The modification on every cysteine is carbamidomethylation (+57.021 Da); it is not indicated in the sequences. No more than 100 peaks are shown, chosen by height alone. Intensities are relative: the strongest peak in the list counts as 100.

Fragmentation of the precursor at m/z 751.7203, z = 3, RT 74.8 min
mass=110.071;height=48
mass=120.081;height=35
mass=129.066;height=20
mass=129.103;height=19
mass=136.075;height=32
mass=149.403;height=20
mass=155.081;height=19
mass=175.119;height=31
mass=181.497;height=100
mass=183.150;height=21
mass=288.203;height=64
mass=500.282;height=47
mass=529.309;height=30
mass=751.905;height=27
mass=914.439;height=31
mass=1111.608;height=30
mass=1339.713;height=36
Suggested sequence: RPLVCVLDTGIDYNHPDLR - probable, 90%
Chemical formula: C98H157N29O30S
Precursor mass error: +0.8 ppm
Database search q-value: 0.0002
Protein: subtilisin (SUB1, S8F5S3)
Position in protein: 251-269
Organism: Toxoplasma gondii
Peaks accounted for: 175.119 y1, 288.203 y2, 500.282 y4, 914.439 y7, 1111.608 b10, 1339.713 b12, 110.071 immonium H, 136.075 immonium Y

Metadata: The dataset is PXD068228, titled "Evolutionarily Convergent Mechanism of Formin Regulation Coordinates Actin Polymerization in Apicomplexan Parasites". Species of origin: Toxoplasma gondii ME49. Bead-bound proteins boiled in reducing buffer, partly separated on 12% Bis-Tris gel, Coomassie-stained, excised, reduced, alkylated, trypsin-digested in gel; 2 h C18 nanoLC on Orbitrap Eclipse, data-dependent HCD MS2. The sample was digested using trypsin. Spectra were acquired on Orbitrap Eclipse.